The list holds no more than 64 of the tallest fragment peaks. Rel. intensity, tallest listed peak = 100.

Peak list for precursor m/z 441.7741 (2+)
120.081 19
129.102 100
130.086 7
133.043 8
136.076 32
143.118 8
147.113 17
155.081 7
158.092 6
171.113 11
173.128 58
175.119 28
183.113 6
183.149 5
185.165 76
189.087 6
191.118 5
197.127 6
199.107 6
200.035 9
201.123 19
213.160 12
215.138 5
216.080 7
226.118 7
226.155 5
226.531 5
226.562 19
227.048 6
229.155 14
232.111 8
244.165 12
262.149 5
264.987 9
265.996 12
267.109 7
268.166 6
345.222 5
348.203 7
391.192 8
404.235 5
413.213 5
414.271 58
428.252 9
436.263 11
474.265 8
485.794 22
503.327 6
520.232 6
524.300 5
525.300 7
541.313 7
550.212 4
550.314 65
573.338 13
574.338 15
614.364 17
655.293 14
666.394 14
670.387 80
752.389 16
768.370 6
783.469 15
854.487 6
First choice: VIGAQPGLK
Chance of being right: 98%
Elemental formula: C40H71N11O11
Bond coverage: 4 of 8
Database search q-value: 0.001
Protein: Uncharacterized protein (Ferpe_1990, H9UEU5)
Residues: 312-320
Taxon: Fervidobacterium pennivorans
Measured neutral mass: 881.534 Da
Cleavage: one end was not made by the enzyme
Residues the ladder does not order: G3-Q5, P6-L8
Explained peaks: 147.113 (y1), 414.271 (y4), 670.387 (y7), 783.469 (y8), 213.160 (b2), 129.102 (y1-H2O), 130.086 (y1-NH3), 525.300 (y5-NH3), 185.165 (a2), 268.166 (int. PGL)

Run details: organism=Fervidobacterium pennivorans DSM 9078. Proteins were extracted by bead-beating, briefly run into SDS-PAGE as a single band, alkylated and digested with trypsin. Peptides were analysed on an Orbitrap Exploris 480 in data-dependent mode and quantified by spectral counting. The digest was prepared with trypsin. Run on Orbitrap Exploris 480.